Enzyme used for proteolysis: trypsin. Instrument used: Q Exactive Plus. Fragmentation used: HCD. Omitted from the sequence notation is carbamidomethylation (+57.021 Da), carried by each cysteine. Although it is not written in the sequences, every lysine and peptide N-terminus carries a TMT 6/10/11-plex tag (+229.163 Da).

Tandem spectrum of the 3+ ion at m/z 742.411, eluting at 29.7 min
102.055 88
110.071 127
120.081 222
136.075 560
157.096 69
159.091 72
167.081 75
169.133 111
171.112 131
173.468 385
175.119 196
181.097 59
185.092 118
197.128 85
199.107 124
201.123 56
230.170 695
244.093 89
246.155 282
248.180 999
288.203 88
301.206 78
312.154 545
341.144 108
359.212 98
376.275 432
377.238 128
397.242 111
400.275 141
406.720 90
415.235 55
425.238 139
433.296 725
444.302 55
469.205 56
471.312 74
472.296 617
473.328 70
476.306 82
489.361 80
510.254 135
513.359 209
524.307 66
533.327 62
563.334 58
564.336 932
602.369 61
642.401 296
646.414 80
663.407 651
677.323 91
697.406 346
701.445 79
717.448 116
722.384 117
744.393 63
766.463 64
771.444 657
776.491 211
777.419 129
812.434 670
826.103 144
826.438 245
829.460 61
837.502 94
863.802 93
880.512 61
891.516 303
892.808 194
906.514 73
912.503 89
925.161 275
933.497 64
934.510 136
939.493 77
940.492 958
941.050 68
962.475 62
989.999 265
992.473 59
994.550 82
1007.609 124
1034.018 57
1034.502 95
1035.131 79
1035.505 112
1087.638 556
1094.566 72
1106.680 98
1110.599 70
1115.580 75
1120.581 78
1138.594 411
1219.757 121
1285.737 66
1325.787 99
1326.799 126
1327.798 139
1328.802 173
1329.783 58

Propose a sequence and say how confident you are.
ELPQDQPTPVDIVMGK, probability 99%

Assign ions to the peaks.
102.055 imm(E) | 230.170 tag ion | 312.154 int PVD | 341.144 int PQD | 359.212 b1 | 376.275 y1 | 425.238 int PVDI | 433.296 y2 | 444.302 a2 | 469.205 int PQDQ | 472.296 b2 | 510.254 int PTPVD | 524.307 int PVDIV | 564.336 y3 | 663.407 y4 | 697.406 b4 | 776.491 y5 | 812.434 b5 | 891.516 y6 | 912.503 a6 | 940.492 b6 | 1087.638 y8 | 1110.599 a8 | 1120.581 b8-H2O | 1138.594 b8 | 1285.737 y10

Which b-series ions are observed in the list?
b1, b2, b4, b5, b6 and b8.